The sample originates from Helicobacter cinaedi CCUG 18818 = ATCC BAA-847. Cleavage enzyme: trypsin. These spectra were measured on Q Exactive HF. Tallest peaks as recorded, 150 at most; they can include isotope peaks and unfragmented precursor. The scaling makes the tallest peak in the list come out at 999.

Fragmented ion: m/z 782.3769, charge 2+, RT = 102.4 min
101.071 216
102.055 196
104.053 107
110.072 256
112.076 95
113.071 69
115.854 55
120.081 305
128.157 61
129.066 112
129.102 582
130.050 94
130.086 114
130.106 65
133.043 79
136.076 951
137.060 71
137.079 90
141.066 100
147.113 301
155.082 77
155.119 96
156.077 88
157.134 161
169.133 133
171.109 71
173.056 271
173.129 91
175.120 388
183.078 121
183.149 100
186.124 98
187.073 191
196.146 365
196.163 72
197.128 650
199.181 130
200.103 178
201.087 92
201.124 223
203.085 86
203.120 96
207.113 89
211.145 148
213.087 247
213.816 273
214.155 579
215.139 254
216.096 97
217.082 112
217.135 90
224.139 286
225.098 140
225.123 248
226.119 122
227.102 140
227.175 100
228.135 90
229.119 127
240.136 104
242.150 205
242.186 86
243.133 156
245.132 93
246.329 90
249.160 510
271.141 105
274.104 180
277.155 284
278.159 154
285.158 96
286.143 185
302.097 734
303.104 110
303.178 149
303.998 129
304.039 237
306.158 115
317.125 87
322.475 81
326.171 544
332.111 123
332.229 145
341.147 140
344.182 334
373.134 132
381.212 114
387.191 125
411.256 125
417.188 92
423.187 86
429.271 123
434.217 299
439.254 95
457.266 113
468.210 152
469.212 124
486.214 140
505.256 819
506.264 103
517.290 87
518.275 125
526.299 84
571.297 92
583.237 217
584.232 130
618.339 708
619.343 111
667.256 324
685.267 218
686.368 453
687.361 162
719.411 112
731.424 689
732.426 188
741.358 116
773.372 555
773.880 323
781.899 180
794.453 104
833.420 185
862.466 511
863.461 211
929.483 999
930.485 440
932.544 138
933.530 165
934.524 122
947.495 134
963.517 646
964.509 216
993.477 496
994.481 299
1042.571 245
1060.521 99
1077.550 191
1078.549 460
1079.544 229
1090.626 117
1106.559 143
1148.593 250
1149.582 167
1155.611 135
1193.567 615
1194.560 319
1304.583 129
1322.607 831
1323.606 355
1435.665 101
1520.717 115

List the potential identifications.
QLEDDTMLLAMQR (99%)

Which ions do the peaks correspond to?
101.07 [a1+], 102.06 [E immonium], 104.05 [M immonium], 175.12 [y1+], 214.16 [a2+], 224.14 [b2-H2O+], 225.12 [b2-NH3+], 242.15 [b2+], 303.18 [y2+], 332.11 [internal DDT], 417.19 [y3-NH3+], 434.22 [y3+], 468.21 [b4-H2O+], 486.21 [b4+], 505.26 [y4+], 506.26 [y4+ M+1], 583.24 [b5-H2O+], 618.34 [y5+], 619.34 [y5+ M+1], 685.27 [b6-NH3+], 731.42 [y6+], 732.43 [y6+ M+1], 773.37 [prec-H2O++], 773.88 [prec-H2O++ M+1], 862.47 [y7+], 963.52 [y8+], 1060.52 [y9-H2O+], 1078.55 [y9+], 1079.54 [y9+ M+1], 1193.57 [y10+], 1194.56 [y10+ M+1], 1322.61 [y11+], 1323.61 [y11+ M+1]

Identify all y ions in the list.
y1, y2, y3, y4, y5, y6, y7, y8, y9, y10 and y11.

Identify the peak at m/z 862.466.
m/z 862.466 corresponds to y7+, i.e. the last 7 residues (MLLAMQR), charge 1+.

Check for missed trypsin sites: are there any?
No missed cleavages.